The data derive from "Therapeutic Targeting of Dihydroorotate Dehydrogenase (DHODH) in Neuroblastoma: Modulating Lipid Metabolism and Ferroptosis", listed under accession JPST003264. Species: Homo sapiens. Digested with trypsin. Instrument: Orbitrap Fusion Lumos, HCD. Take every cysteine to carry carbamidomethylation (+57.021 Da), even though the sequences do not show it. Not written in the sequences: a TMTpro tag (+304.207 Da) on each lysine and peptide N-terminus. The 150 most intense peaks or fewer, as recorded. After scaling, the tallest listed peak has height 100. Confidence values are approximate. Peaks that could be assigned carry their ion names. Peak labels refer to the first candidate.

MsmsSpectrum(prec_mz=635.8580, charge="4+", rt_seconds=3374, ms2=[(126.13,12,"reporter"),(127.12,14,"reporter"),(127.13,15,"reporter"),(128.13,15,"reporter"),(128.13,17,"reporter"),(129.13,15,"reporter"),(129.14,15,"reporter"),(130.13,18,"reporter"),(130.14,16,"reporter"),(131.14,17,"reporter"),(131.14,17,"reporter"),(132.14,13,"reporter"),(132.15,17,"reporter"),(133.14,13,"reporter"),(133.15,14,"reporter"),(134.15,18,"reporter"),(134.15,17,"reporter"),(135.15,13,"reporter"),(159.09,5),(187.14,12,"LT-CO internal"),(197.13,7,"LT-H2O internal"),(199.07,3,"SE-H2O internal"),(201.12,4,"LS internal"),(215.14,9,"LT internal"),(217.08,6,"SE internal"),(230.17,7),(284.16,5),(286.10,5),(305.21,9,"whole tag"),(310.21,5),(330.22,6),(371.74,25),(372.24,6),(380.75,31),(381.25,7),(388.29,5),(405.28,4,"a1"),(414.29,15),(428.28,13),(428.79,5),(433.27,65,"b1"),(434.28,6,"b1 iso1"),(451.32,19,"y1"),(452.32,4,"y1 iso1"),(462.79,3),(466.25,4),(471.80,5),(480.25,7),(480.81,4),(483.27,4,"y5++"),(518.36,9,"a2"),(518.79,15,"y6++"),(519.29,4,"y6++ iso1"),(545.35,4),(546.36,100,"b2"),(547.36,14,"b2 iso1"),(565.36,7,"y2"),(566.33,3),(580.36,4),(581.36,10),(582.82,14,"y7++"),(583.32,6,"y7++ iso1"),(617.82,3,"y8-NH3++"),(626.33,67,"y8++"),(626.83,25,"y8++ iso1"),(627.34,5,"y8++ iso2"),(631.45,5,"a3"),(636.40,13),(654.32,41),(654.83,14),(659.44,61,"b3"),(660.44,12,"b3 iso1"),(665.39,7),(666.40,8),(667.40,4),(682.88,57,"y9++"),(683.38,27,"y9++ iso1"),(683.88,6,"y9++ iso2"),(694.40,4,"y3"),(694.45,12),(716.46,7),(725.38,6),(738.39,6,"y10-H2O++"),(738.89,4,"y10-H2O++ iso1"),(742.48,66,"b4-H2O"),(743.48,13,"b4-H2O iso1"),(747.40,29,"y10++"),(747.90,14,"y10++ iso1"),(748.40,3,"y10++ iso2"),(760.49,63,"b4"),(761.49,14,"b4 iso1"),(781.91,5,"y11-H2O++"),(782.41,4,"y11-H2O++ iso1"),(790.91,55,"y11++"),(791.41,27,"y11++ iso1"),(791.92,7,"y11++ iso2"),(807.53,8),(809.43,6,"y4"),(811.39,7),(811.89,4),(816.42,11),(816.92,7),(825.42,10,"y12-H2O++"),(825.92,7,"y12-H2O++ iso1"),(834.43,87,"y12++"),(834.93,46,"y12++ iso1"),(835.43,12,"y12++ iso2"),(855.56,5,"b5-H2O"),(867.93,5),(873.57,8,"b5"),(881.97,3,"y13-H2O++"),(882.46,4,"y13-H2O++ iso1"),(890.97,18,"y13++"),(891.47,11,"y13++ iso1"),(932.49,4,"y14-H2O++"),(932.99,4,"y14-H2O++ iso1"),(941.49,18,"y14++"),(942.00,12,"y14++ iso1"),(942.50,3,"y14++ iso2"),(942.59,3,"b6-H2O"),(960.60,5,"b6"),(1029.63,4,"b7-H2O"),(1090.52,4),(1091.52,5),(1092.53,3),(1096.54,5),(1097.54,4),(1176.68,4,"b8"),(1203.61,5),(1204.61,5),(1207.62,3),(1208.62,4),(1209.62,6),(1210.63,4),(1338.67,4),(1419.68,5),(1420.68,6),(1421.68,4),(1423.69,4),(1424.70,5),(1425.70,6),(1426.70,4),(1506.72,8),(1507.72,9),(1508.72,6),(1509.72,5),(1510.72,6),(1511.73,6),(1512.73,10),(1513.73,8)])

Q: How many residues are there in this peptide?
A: The peptide has 17 residues.

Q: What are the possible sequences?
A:
* QLLTLSSELSQARDENK: 0.99

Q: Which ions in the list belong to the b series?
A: b1, b2, b3, b4, b5, b6 and b8.